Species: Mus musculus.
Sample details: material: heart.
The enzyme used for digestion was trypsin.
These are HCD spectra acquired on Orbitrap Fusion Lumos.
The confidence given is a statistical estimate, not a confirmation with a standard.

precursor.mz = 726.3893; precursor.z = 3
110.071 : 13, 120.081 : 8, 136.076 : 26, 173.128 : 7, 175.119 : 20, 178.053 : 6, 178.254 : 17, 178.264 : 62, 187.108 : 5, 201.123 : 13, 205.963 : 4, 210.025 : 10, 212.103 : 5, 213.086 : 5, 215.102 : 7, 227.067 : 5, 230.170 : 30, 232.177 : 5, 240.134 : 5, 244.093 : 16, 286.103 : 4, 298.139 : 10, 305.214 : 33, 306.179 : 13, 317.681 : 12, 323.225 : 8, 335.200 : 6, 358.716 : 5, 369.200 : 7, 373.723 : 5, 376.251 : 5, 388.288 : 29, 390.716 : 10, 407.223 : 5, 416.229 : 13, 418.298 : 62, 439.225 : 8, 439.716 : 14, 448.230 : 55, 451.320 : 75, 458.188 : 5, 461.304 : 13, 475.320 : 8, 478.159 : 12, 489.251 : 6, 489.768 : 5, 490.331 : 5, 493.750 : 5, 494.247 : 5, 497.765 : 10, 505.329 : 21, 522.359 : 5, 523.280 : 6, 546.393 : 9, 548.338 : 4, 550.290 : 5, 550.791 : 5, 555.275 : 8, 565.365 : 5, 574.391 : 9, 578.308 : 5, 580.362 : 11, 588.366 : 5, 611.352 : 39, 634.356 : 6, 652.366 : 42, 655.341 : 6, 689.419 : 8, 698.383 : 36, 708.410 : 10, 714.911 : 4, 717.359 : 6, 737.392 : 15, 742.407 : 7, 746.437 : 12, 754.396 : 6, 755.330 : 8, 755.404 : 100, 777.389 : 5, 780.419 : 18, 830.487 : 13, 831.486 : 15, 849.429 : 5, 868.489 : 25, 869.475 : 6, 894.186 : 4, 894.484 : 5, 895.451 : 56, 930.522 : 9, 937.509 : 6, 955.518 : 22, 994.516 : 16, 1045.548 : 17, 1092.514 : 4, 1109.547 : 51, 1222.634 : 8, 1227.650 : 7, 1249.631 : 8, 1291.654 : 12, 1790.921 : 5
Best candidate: (tmtpro)-ISM(ox)QDVDLSLGSC(cam)K(tmtpro)
Chance of being right: 99%
Modifications: a TMTpro tag on the N-terminus, oxidation on M3, carbamidomethylation on C13 and a TMTpro tag on K14 | Monoisotopic mass: 2176.1365 Da | Mass error: +4.4 ppm | Cleavages seen: 13 of 13 | From protein: AHNAK nucleoprotein (Ahnak, E9Q616) | Protein's organism: Mus musculus | Precursor neutral mass: 2176.146 Da | Stretches of unproven order: none
Ion assignments: internal LS-CO (173.128), internal DV-CO (187.108), internal LS (201.123), internal DV (215.102), internal QD (244.093), tag ion (305.214), y_2^2+ (306.179), y_4-H2O^2+ (369.200), b_1 (418.298), y_1 (451.320), internal QDVD (458.188), internal SM(ox)QD (478.159), b_2 (505.329), b_3-CH4SO (588.366), y_2 (611.352), b_3-H2O (634.356), b_3 (652.366), y_3 (698.383), y_4-H2O (737.392), y_11-H2O^2+ (754.396), y_4 (755.404), b_4 (780.419), y_5 (868.489), b_5 (895.451), b_6-CH4SO (930.522), y_6-H2O (937.509), y_6 (955.518), b_6 (994.516), b_7-CH4SO (1045.548), b_7-NH3 (1092.514), b_7 (1109.547), b_8 (1222.634), b_9-H2O (1291.654)